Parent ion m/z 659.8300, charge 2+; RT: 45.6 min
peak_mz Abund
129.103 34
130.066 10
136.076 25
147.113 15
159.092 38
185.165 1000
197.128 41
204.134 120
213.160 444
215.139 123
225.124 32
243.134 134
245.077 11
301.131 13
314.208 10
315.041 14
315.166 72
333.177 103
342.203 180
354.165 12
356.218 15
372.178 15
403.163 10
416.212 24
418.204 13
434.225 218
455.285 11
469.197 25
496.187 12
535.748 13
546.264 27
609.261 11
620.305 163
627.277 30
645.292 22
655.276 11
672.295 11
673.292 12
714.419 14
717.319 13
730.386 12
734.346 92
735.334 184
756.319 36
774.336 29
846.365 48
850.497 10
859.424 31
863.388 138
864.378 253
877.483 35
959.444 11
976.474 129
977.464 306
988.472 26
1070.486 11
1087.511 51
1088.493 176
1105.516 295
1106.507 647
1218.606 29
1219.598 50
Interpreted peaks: 147.113: y1; 204.134: y2; 333.177: y3; 434.225: y4; 620.305: y5; 735.334: y6; 864.378: y7; 977.464: y8; 1106.507: y9; 213.160: b2; 342.203: b3; 455.285: b4; 129.103: y1-H2O; 315.166: y3-H2O; 416.212: y4-H2O; 717.319: y6-H2O; 846.365: y7-H2O; 959.444: y8-H2O; 1088.493: y9-H2O; 185.165: a2; 314.208: a3; 215.139: internal-IE-CO; 225.124: internal-IE-H2O; 243.134: internal-IE; 245.077: internal-EN(+0.98); 354.165: internal-ELE-H2O; 356.218: internal-IEL; 372.178: internal-ELE; 403.163: internal-N(+0.98)WT; 159.092: W immonium
First choice: VIELEN(+0.98)WTEGK, secure
Molecular formula: C59H91N13O21 | Calculated monoisotopic mass: 1317.6452 Da | Mass error: +0.2 ppm | Explained intensity: 78% | Backbone bonds with an ion: 9 of 10 | Organism: Homo sapiens | Measured neutral mass: 1317.645 Da | Residues whose order the peaks leave open: V1-I2

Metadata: Species of origin: Homo sapiens. Proteins were cut into peptides with trypsin. Fragmentation = HCD.